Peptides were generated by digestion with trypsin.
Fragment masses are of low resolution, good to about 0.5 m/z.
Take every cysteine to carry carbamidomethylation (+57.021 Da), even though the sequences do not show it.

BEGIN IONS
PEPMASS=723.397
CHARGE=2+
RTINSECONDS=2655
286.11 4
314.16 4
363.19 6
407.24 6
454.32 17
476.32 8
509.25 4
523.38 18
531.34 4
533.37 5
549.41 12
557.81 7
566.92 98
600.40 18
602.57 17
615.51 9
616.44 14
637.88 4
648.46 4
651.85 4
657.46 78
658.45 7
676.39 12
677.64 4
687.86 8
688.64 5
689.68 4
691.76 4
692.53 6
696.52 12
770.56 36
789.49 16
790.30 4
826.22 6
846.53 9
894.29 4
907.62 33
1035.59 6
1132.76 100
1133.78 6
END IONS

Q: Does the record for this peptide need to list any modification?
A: Yes. The peptide carries the following: acetylation on the N-terminus.

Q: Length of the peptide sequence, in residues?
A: Its length is 13 residues.

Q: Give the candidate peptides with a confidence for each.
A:
* [Acetyl]-TAVPQHLGPSLQR (confidence 0.99)

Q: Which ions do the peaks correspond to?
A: 1132.76 y_10+ | 566.92 y_10++ | 657.46 y_6+ | 770.56 y_7+ | 907.62 y_8+ | 600.40 y_5+ | 454.32 y_8++ | 789.49 b_7+ | 616.44 y_11++ | 676.39 b_6+ | 846.53 b_8+ | 1133.78 y_10+ isotope | 1035.59 y_9+ | 648.46 a_6+ | 790.30 b_7+ isotope | 314.16 b_3+